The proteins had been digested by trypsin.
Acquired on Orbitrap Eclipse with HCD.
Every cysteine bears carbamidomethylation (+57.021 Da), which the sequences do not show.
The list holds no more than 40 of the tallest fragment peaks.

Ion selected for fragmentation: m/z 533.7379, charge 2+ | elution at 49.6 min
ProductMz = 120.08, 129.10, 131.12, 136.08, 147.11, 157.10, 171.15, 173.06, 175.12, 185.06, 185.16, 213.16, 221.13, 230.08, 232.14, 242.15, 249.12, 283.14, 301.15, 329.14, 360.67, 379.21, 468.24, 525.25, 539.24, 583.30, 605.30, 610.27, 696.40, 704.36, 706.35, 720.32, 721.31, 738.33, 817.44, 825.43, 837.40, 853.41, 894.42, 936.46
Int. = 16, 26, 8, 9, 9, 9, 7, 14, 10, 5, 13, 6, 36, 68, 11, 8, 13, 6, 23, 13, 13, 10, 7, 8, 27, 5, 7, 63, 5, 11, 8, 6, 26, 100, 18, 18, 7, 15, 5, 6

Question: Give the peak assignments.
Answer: 175.12 -> y1 | 232.14 -> y2 | 379.21 -> y3 | 539.24 -> y4 | 610.27 -> y5 | 738.33 -> y6 | 837.40 -> y7 | 894.42 -> y8 | 173.06 -> b2 | 230.08 -> b3 | 329.14 -> b4 | 721.31 -> y6-17 | 301.15 -> a4 | 129.10 -> internal-GV-28 | 157.10 -> internal-GV | 120.08 -> imm(F)

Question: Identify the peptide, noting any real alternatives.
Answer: DGGVQACFGR (0.99)